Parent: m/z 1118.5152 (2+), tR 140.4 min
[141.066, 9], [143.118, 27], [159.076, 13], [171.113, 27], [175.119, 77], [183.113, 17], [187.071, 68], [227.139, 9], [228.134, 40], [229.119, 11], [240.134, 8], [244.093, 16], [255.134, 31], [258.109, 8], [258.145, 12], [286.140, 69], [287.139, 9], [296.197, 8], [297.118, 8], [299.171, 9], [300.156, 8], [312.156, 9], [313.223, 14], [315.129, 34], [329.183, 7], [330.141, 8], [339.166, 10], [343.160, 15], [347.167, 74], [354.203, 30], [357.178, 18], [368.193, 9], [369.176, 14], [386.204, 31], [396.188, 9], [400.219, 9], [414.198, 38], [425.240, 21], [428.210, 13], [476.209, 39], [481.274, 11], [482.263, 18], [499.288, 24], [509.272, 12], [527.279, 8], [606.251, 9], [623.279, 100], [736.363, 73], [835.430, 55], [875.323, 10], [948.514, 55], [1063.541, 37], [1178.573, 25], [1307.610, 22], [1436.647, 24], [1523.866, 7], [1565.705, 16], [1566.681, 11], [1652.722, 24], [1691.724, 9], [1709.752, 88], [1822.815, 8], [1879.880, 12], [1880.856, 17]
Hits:
#1 GEVAGIGSEEEDDIVIFEGDR: 0.99
Molecular formula: C94H146N24O39 | Calculated mass: 2235.0179 Da | Precursor mass error: -0.9 ppm | From protein: Fructose-1,6-bisphosphatase class 1 (fbp, B4F298) | Species: Proteus mirabilis
Fragment matches:
y_1	175.119
y_3	347.167
y_4	476.209
y_5	623.279
y_6	736.363
y_7	835.430
y_8	948.514
y_9	1063.541
y_10	1178.573
y_11	1307.610
y_12	1436.647
y_13	1565.705
y_14	1652.722
y_15	1709.752
b_2	187.071
b_3	286.140
b_4	357.178
b_5	414.198
b_6	527.279
y_3-NH3	330.141
y_5-NH3	606.251
y_15-H2O	1691.724
b_4-H2O	339.166
b_5-H2O	396.188
b_6-H2O	509.272
a_2	159.076
a_3	258.145
a_4	329.183
a_5	386.204
a_6	499.288
int. VA-CO	143.118
int. VA	171.113
int. VAG	228.134
int. EV	229.119
int. AGIG	299.171
int. EVA	300.156

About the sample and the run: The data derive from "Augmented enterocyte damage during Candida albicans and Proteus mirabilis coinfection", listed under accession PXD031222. The study covers Candida albicans and Proteus mirabilis HI4320. Conditions of this sample: strain: HI4320; medium: KBM cell culture medium; treatment: none (unconditioned medium); time: 5 h. Proteins were digested with trypsin. Data were collected on Q Exactive HF.